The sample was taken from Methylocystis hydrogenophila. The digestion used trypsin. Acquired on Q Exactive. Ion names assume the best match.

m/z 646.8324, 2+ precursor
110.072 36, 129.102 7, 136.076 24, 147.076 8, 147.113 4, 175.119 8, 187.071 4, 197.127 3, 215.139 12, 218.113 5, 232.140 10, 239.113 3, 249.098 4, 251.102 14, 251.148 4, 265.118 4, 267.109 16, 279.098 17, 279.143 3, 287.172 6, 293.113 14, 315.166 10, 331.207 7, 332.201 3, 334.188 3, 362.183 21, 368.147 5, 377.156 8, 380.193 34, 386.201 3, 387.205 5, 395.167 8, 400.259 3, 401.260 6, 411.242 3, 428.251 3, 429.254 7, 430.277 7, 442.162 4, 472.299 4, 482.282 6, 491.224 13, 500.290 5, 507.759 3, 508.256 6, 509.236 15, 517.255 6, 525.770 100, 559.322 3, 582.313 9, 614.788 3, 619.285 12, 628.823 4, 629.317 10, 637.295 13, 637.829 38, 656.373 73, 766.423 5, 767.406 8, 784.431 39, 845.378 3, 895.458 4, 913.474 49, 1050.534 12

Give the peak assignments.
110.072  H immonium
175.119  y1
215.139  a2
232.140  y2
239.113  HE-CO internal
249.098  HE-H2O internal
251.148  IH internal
267.109  HE internal
331.207  y3
362.183  b3-H2O
377.156  HEQ-H2O internal
380.193  b3
395.167  HEQ internal
430.277  y4
491.224  b4-H2O
508.256  IHEQ internal
509.236  b4
517.255  y9-NH3(2+)
525.770  y9(2+)
559.322  y5
582.313  y10(2+)
619.285  b5-H2O
637.295  b5
637.829  p-H2O(2+)
656.373  y6
766.423  y7-H2O
767.406  y7-NH3
784.431  y7
845.378  b7-H2O
895.458  y8-H2O
913.474  y8
1050.534  y9

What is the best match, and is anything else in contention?
EIHEQPEVVGR (0.99)

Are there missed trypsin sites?
None.

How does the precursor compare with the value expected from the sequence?
We calculate m/z 646.8333, so the error is -1.4 ppm.

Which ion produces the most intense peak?
The ion y9(2+) accounts for m/z 525.770: the last 9 residues (HEQPEVVGR), charge 2+.